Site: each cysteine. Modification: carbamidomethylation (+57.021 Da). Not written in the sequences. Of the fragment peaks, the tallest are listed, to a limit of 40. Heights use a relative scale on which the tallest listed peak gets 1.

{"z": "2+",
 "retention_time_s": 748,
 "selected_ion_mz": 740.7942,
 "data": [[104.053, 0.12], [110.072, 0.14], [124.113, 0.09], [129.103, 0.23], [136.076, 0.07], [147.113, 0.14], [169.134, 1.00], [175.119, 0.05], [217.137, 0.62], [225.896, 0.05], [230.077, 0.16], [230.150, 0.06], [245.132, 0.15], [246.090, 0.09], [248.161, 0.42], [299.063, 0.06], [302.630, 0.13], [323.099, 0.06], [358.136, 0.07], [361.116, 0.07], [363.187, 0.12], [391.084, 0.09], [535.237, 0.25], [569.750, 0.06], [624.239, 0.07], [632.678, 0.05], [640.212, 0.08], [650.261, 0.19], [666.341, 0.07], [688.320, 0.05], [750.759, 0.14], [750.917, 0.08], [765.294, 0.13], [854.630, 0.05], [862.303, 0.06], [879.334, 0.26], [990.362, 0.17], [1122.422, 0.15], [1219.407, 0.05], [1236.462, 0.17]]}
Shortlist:
1) LMNDQNDDGDDTK (prob. 99%)
Calculated mass: 1479.5784 Da | Mass error: -3.1 ppm | Matched intensity: 59% | Species: Plasmodium falciparum | Observed mass: 1479.574 Da | Residues the ladder does not order: L1-M2, D4-Q5, G9-D10
Matched peaks: 147.113 [y1] | 248.161 [y2] | 363.187 [y3] | 535.237 [y5] | 650.261 [y6] | 765.294 [y7] | 879.334 [y8] | 1122.422 [y10] | 1236.462 [y11] | 245.132 [b2] | 129.103 [y1-H2O] | 230.150 [y2-H2O] | 862.303 [y8-NH3] | 990.362 [y9-NH3] | 217.137 [a2] | 230.077 [internal ND] | 246.090 [internal MN] | 358.136 [internal NDQ] | 361.116 [internal MND] | 104.053 [imm M]

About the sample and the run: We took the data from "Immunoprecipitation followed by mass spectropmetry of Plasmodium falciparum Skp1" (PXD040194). The sample derives from Plasmodium falciparum 3D7. The digest was prepared with trypsin. The spectra come from Q Exactive HF, and fragmentation was by HCD.